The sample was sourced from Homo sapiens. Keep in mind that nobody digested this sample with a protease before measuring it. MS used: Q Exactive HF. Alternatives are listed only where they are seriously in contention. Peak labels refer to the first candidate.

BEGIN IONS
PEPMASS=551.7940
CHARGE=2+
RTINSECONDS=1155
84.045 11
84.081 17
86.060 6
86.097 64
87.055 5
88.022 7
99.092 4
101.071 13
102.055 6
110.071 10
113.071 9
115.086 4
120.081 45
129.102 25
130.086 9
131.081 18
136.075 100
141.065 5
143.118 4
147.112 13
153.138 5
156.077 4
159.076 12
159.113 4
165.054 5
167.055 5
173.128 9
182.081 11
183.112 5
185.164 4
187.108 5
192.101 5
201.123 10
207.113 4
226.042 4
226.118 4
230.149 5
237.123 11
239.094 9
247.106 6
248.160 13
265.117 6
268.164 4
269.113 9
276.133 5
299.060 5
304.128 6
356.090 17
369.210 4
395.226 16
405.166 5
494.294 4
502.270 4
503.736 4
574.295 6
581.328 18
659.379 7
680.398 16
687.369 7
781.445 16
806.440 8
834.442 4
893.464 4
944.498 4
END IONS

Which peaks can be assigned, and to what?
147.112  y1
248.160  y2
395.226  y3
494.294  y4
581.328  y5
680.398  y6
781.445  y7
944.498  y8
159.076  b2
129.102  y1-H2O
130.086  y1-NH3
230.149  y2-H2O
141.065  b2-H2O
304.128  b3-H2O
131.081  a2
159.113  internal VS-CO
173.128  internal TV-CO
183.112  internal TV-H2O
187.108  internal VS
201.123  internal TV
237.123  internal TY-CO
247.106  internal TY-H2O
265.117  internal TY
84.081  imm(K-NH3)
120.081  imm(F)
136.075  imm(Y)

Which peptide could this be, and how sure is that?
{"GTYTVSVFTK": "confident"}

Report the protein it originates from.
Tyrosine-protein kinase ITK/TSK (ITK, Q08881), residues 271 to 280.

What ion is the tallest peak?
The ion imm(Y) gives the peak at m/z 136.075; it corresponds to the immonium ion of tyrosine.